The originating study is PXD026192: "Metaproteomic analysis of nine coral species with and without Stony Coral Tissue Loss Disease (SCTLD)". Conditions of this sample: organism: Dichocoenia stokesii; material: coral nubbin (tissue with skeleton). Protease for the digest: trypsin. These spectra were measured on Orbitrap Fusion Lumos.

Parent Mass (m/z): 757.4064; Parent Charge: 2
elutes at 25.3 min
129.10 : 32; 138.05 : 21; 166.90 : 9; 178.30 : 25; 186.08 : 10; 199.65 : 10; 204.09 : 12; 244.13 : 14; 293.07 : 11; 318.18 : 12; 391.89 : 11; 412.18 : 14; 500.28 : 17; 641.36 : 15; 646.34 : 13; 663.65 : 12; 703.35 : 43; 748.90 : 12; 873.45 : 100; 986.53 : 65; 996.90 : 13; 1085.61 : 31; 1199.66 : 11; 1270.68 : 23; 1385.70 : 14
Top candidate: KDGQVIGIGAGQQSR (very high, 99%)
Calculated monoisotopic mass: 1512.8009 Da; Error: -1.7 ppm; Share of listed intensity explained: 55%; Cleavages seen: 5 of 14; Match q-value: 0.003; Peptide ends: one end was not made by the enzyme
Peak assignments:
873.45 y9
986.53 y10
703.35 y7
1270.68 y13
641.36 b6
412.18 b4-NH3
1385.70 y14
244.13 b2
748.90 prec-NH3++